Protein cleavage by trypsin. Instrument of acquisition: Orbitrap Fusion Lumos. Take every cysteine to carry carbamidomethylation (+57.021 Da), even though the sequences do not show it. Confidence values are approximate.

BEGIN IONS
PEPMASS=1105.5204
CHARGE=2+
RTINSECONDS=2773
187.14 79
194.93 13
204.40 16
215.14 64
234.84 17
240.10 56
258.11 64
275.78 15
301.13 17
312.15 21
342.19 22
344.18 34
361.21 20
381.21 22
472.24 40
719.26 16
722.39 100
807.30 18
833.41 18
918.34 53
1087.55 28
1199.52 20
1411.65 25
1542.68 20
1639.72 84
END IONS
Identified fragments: {"187.14": "a2", "215.14": "b2", "240.10": "internal EQ-18", "258.11": "internal EQ", "342.19": "internal PML", "344.18": "b3", "381.21": "y3", "472.24": "b4", "722.39": "y6", "833.41": "y7-17", "1411.65": "y13", "1542.68": "y14", "1639.72": "y15"}
Hits:
1. TIEQVPMGGTDCAQPMLYAK: 0.90
Mods: only the fixed ones
Elemental formula: C94H152N24O31S3
Error: +2.0 ppm
Backbone bonds with an ion: 8 of 19
Observed mass: 2209.026 Da